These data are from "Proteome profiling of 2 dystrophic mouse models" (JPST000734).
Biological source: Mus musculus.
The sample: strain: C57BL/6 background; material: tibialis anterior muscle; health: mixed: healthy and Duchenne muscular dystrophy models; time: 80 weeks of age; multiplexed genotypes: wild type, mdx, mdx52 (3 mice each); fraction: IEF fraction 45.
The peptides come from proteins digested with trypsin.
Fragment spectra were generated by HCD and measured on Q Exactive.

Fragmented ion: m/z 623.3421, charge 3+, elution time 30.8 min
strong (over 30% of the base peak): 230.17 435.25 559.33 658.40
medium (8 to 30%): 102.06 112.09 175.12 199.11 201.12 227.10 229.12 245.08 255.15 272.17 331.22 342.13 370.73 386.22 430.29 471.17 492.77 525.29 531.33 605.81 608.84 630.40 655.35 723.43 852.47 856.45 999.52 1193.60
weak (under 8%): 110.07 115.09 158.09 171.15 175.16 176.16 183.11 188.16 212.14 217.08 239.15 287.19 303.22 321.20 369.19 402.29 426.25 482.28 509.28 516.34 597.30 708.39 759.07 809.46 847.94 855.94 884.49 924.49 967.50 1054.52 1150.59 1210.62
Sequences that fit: {"[TMT6plex]-TVEVPEDEVVRNPR": "99%"}
Theoretical neutral mass: 1867.0002 Da
Taxon: Mus musculus
Residues whose order the peaks leave open: P5-E6, V10-R11
Peak assignments:
559.33 b3
435.25 y7 2+
658.40 b4
230.17 whole tag
331.22 b1
175.12 y1
370.73 y6 2+
430.29 b2
342.13 internal PED
272.17 y2
201.12 internal VE-CO
492.77 y8 2+
525.29 y4-NH3
605.81 y10 2+
229.12 internal VE
655.35 y11 2+
386.22 y3
102.06 Imm-E
255.15 y2-NH3
227.10 internal PE
630.40 a4
112.09 Imm-R-NH3
1193.60 y10-NH3
531.33 a3
723.43 y6-NH3
245.08 internal ED
852.47 y7-NH3
471.17 internal PEDE
999.52 b7
199.11 internal PE-CO
369.19 y3-NH3
967.50 y8-NH3
426.25 y7-H2O 2+
402.29 a2
303.22 a1
158.09 y1-NH3
884.49 b6
217.08 internal ED-CO
321.20 y5 2+
597.30 y10-NH3 2+
1210.62 y10